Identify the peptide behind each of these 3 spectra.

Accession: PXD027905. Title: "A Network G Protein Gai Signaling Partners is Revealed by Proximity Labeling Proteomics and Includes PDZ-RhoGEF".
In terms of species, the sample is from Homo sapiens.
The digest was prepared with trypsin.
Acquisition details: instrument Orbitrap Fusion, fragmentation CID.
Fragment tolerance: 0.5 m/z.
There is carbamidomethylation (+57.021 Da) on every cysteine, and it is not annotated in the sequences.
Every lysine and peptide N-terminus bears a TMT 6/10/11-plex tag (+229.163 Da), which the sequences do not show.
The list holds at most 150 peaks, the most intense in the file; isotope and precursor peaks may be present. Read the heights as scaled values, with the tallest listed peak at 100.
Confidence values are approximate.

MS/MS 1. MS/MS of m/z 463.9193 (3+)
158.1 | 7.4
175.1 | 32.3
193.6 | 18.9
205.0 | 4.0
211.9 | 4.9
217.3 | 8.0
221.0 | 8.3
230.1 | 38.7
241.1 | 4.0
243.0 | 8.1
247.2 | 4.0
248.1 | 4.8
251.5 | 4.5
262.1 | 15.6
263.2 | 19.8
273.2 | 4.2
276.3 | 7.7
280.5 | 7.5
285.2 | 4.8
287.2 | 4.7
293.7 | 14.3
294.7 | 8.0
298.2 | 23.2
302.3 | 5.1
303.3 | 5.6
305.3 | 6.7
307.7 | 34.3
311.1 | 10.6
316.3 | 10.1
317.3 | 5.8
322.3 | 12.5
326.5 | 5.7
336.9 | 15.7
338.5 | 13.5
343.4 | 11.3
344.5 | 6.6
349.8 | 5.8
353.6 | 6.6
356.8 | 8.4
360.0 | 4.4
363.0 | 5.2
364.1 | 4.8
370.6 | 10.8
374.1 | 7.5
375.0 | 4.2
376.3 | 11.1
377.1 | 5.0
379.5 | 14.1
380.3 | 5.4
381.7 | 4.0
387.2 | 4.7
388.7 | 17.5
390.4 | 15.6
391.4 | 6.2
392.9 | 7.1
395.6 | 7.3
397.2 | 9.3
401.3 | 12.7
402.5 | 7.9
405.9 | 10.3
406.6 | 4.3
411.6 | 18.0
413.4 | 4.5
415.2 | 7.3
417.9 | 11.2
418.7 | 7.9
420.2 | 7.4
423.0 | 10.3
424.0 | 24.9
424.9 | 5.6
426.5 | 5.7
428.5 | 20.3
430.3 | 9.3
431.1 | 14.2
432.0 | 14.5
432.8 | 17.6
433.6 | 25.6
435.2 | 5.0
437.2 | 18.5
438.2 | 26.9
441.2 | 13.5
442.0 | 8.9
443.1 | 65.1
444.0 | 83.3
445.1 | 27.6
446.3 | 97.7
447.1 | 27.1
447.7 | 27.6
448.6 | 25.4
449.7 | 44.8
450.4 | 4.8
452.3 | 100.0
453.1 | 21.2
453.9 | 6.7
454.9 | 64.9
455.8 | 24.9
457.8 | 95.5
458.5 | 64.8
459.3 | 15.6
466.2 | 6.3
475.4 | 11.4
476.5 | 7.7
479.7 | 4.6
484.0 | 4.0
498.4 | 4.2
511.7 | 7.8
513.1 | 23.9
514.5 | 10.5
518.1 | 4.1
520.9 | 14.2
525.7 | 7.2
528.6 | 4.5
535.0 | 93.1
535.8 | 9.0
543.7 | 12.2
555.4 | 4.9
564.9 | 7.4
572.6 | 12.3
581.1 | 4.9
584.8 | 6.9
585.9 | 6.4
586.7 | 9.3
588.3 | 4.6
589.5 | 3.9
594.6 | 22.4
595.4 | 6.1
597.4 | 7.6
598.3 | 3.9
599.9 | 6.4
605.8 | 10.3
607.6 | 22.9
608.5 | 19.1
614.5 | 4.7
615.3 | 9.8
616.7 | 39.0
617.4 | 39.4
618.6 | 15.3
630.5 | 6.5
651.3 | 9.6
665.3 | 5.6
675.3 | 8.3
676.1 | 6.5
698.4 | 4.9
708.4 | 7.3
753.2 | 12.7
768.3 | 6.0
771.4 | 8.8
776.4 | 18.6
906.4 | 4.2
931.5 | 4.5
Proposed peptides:
#1 RVETSEHFR (99%)
Formula: C57[13C]4H97N18[15N]O18
Monoisotopic mass: 1388.7364 Da
Error: -0.2 ppm
Explained intensity: 13%
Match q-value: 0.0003
Fragment assignments: y1 at 175.1; y3(2+) at 230.1; b3(2+) at 307.7; y2 at 322.3; y5(2+) at 338.5; y6(2+) at 388.7; y3-18 at 441.2; b7(2+) at 535.0; y4 at 588.3; b3 at 614.5; y5 at 675.3; y6 at 776.4; b6 at 931.5

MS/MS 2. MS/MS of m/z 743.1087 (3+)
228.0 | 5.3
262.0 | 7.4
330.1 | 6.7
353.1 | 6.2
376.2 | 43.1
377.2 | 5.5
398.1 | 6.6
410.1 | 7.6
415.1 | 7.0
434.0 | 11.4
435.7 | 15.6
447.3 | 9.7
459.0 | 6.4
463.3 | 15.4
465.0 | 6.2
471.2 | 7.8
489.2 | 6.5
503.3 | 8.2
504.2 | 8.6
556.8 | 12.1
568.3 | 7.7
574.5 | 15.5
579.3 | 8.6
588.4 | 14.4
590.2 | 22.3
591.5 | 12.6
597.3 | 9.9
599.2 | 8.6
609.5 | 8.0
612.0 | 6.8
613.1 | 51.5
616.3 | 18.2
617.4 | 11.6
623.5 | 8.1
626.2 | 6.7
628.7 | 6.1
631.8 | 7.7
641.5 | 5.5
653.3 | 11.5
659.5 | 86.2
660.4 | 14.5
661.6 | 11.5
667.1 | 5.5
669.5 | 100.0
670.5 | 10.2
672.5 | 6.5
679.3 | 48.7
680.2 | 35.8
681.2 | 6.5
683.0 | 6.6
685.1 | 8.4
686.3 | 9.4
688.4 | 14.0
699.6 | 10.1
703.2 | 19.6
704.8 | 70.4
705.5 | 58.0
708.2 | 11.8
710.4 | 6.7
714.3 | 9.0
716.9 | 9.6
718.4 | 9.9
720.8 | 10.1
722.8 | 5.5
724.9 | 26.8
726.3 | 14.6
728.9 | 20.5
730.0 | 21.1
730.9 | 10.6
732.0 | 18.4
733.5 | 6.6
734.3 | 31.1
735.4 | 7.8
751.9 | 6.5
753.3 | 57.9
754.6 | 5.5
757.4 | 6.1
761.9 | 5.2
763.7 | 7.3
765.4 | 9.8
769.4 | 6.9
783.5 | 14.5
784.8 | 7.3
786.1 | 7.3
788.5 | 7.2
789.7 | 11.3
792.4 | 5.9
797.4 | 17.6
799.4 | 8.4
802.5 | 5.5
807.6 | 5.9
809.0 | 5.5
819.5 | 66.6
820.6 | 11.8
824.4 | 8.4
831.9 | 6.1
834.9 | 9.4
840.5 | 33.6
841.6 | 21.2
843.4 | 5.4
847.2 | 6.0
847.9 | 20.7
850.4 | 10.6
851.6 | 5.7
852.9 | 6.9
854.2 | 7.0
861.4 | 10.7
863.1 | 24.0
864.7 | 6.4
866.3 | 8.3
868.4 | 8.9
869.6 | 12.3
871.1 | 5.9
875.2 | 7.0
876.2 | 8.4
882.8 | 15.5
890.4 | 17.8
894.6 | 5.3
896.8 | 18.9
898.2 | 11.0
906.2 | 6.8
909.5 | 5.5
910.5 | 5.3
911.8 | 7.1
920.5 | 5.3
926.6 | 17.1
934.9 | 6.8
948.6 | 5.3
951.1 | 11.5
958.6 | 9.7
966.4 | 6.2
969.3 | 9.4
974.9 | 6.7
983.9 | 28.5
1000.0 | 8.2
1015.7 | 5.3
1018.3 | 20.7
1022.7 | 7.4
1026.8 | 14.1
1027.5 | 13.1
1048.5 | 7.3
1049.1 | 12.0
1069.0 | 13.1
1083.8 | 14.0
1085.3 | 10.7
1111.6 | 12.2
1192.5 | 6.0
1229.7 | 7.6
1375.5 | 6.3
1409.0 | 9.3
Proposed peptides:
#1 LEDVALQILLACPVSK (99%)
Formula: C95[13C]8H177N21[15N]2O28S
Monoisotopic mass: 2226.3063 Da
Error: -0.9 ppm
Explained intensity: 29%
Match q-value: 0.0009
Fragment assignments: y1 at 376.2; y1 isotope at 377.2; y2 at 463.3; b9(2+) at 613.1; y4-18 at 641.5; y4 at 659.5; y4 isotope at 660.4; b10(2+) at 669.5; y10(2+) at 679.3; b4 at 686.3; b11(2+) at 704.8; b5 at 757.4; y5-17 at 802.5; y5 at 819.5; y5 isotope at 820.6; y6 at 890.4; b15(2+) at 926.6; b8 at 1111.6; y9 at 1229.7; b11 at 1409.0

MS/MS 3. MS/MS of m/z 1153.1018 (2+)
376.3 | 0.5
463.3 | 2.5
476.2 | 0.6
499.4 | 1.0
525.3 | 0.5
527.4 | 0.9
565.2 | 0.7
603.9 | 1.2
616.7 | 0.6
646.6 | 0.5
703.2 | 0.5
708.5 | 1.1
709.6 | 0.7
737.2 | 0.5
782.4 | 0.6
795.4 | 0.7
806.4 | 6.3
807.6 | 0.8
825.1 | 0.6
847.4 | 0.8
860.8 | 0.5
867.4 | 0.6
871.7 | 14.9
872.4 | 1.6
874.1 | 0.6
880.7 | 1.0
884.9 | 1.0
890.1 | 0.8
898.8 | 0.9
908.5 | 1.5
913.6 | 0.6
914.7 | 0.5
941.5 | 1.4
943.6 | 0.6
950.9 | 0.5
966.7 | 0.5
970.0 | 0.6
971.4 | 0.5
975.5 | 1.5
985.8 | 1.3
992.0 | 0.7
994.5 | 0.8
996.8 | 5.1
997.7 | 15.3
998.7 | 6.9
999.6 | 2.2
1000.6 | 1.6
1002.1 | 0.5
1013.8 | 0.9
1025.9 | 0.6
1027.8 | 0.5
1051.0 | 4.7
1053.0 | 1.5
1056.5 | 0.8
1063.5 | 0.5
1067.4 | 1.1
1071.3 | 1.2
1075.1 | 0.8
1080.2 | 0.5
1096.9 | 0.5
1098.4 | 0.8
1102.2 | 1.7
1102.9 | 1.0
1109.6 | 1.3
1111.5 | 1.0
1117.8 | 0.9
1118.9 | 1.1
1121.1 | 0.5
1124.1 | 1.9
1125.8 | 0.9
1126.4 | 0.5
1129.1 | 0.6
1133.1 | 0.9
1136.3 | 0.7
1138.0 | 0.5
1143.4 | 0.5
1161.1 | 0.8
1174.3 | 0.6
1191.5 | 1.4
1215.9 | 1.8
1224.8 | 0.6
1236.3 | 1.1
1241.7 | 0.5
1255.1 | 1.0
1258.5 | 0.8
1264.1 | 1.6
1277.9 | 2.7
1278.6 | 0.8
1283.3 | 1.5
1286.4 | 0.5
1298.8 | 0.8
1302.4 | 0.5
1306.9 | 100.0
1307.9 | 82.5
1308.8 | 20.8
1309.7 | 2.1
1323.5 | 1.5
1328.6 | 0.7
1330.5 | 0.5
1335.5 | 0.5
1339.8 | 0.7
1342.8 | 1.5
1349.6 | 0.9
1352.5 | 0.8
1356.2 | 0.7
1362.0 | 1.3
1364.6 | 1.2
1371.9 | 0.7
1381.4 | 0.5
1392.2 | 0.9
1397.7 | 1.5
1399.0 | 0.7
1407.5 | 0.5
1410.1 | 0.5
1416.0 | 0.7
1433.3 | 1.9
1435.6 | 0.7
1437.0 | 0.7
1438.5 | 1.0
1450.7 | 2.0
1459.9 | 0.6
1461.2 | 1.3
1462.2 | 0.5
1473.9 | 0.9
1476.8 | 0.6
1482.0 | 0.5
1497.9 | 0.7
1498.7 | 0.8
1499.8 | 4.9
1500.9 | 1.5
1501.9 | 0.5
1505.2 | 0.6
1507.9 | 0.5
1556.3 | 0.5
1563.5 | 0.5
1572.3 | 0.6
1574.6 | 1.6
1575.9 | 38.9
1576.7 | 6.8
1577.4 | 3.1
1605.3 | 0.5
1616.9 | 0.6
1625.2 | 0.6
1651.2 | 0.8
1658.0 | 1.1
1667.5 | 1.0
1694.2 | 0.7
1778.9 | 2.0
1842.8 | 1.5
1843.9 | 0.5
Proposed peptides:
#1 SPLPLGFSPVCDPMDSK (90%)
Formula: C97[13C]8H167N21[15N]2O30S2
Monoisotopic mass: 2304.1900 Da
Error: -0.4 ppm
Explained intensity: 4%
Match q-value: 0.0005
Fragment assignments: y2 at 463.3; y5 at 806.4; y5 isotope at 807.6; b12 at 1499.8; b12 isotope at 1500.9; y14 at 1778.9